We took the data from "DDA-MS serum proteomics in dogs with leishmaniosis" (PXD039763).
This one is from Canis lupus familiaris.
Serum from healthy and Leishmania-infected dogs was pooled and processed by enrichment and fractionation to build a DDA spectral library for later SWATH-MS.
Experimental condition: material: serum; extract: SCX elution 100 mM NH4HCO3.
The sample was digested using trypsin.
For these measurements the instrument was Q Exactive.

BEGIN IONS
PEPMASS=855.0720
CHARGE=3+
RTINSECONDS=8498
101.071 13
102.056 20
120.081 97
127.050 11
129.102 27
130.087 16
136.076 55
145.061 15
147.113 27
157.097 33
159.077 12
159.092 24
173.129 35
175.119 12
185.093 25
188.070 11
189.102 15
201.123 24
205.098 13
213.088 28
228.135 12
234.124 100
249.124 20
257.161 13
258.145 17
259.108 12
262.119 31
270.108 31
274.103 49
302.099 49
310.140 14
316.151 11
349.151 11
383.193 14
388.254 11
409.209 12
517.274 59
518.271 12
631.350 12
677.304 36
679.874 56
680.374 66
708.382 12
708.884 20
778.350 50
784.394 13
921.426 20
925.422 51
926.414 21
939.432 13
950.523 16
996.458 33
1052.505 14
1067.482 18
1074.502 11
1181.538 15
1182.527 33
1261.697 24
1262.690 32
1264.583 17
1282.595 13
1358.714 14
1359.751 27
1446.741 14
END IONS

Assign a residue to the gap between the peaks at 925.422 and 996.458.
For a gap of 71.036, the match is alanine (A), with residue mass 71.037.

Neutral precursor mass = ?
First m/z − 1.00728, then × 3: 2562.194 Da.

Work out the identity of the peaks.
102.056 → a1
120.081 → imm. F
175.119 → y1
249.124 → a2
259.108 → b2-H2O
316.151 → internal TVD
517.274 → y5
677.304 → y6
778.350 → y7
921.426 → b9-H2O
925.422 → y8
939.432 → b9
996.458 → y9
1052.505 → b10
1067.482 → y10
1182.527 → y11
1264.583 → b12-H2O
1282.595 → b12

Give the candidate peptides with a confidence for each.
{"EFGSPHGINLETVDAAFTC[Carbamidomethyl]PGTSR": "99%"}

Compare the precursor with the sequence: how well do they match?
The theoretical m/z is 855.0676, which gives an error of +5.2 ppm.

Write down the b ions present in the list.
b9, b10 and b12.

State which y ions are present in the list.
y1, y5, y6, y7, y8, y9, y10 and y11.

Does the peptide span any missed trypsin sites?
Count: 0.